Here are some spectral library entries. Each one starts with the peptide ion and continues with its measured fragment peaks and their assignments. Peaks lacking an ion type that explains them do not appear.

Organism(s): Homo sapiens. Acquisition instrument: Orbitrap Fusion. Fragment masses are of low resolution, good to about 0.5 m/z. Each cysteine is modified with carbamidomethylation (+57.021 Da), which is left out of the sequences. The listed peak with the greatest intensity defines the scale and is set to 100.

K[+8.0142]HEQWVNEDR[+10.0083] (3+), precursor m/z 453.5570
BEGIN PEAKS
642.24 33 <y5>,
544.18 25 <y4 isotope>,
543.20 100 <y4>,
531.27 13 <b4>,
526.17 25 <y4-NH3>,
525.16 15 <y4-H2O>,
429.18 20 <y3>,
385.15 13 <b3-H2O>,
300.11 36 <y2>,
274.12 15 <b2>,
185.06 75 <y1>,
167.04 22 <y1-H2O>,
159.05 58 <Imm-W>
END PEAKS
How sure: firm, 99%

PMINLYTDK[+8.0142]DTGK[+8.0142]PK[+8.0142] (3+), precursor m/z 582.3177
BEGIN PEAKS
1177.59 14 <y10 isotope>,
1176.55 34 <y10>,
1014.49 21 <y9 isotope>,
1013.54 44 <y9>,
912.49 13 <y8>,
797.43 15 <y7>,
759.04 21 <y13^2>,
702.50 25 <y12^2>,
662.44 11 <y6 isotope>,
661.39 46 <y6>,
645.34 15 <y11^2>,
588.92 22 <y10^2>,
569.29 22 <b5>,
546.36 40 <y5>,
541.28 10 <a5>,
507.30 13 <y9^2>,
456.17 30 <b4>,
399.27 13 <y7^2>,
252.19 100 <y2>,
234.12 50 <y2-H2O>,
229.04 74 <b2>,
201.08 100 <a2>,
155.11 22 <y1>
END PEAKS
How sure: firm, 99%